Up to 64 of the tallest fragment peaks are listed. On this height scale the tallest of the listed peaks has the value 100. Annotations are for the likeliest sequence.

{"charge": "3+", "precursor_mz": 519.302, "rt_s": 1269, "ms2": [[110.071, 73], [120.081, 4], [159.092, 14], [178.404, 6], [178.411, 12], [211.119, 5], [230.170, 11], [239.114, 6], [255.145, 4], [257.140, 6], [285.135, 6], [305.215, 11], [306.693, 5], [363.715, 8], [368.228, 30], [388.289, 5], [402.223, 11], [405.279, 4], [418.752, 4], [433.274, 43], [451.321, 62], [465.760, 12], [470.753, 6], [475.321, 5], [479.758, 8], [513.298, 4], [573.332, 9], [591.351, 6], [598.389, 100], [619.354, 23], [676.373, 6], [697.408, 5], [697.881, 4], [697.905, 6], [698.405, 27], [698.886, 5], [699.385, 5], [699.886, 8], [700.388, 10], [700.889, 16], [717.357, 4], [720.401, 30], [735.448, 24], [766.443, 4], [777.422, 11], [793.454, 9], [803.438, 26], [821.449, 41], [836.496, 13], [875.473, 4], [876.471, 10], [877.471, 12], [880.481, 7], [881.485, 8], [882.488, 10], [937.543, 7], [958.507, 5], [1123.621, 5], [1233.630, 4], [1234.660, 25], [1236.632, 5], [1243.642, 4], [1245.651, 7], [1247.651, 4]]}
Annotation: 451.321 (y1 +K[+304.2071]), 598.389 (y2 +F), 735.448 (y3 +H), 368.228 (y3^2), 836.496 (y4 +T), 418.752 (y4^2), 937.543 (y5 +T), 1123.621 (y6 +W), 433.274 (b1 +[+304.2071]-Q), 619.354 (b2 +W), 720.401 (b3 +T), 821.449 (b4 +T), 958.507 (b5 +H), 479.758 (b5^2), 803.438 (b4-H2O), 470.753 (b5-H2O^2), 405.279 (a1), 793.454 (a4), 513.298 (p-H2O^3), 211.119 (int TH-CO), 239.114 (int TH), 257.140 (int HF-CO), 285.135 (int HF), 110.071 (imm H), 120.081 (imm F), 159.092 (imm W), 305.215 (intact tag)
Ranked matches:
  [+304.2071]-QWTTHFK[+304.2071] (0.99)
Modifications: a TMTpro tag on the N-terminus and a TMTpro tag on K7; Elemental formula: C61[13C]14H112N14[15N]4O17; Calculated mass: 1554.8804 Da; Share of listed intensity explained: 65%; Backbone bonds with an ion: 6 of 6; Residues whose order the peaks leave open: none

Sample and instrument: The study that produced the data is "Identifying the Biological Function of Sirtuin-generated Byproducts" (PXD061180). The sample was prepared from Homo sapiens. Recorded for this sample: strain: HCT116; material: cell lysate; extract: soluble fraction after 48-58 °C heat gradient; multiplexed treatments: water control, O-acetyl-ADP-ribose, ADP-ribose, nicotinamide, NAD, AMP (1 mM each). Enzyme: trypsin. Instrument: Orbitrap Fusion Lumos (fragmentation by HCD).